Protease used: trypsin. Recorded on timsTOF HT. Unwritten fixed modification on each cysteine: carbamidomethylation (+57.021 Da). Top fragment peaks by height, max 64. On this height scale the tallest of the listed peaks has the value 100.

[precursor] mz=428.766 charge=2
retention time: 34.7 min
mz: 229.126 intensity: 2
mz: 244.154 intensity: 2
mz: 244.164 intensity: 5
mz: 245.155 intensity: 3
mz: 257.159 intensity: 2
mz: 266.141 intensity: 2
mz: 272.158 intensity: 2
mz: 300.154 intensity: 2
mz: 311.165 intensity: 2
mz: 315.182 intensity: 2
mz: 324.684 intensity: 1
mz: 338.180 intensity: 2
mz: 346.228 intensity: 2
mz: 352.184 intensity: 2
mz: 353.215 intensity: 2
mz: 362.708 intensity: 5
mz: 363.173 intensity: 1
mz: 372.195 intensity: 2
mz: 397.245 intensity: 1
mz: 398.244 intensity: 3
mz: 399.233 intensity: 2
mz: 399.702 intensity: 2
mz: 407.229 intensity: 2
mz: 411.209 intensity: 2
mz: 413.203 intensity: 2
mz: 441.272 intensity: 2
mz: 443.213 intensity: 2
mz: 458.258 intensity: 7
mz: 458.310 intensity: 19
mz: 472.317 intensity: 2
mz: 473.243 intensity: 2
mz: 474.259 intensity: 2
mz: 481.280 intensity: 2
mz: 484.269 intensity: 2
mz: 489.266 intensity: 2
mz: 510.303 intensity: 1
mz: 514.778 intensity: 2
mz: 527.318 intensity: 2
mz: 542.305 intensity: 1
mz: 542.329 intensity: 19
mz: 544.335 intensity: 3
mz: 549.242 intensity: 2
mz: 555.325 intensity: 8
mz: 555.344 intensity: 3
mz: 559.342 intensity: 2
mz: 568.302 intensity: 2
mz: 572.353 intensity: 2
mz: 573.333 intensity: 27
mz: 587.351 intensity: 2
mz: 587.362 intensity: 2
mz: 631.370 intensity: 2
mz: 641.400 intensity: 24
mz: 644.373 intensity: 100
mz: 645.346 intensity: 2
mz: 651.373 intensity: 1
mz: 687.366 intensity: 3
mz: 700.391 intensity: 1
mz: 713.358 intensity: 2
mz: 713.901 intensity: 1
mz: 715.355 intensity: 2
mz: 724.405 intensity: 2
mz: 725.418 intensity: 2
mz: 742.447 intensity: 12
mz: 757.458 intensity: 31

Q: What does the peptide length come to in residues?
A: A total of 8 residues.

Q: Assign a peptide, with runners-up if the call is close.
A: VIANSKPK
Estimated confidence: 0.95

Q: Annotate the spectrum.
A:
mz,ion
644.373,y6
757.458,y7
573.333,y5
555.325,y5-18
244.164,y2
398.244,b4

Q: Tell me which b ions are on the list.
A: b4.

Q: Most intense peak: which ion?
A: Identity of m/z 644.373: y6 - the last 6 residues (ANSKPK), charge 1+.

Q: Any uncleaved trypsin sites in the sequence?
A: No.

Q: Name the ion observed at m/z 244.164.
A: The signal at m/z 244.164 is annotated y2: the last 2 residues (PK), charge 1+.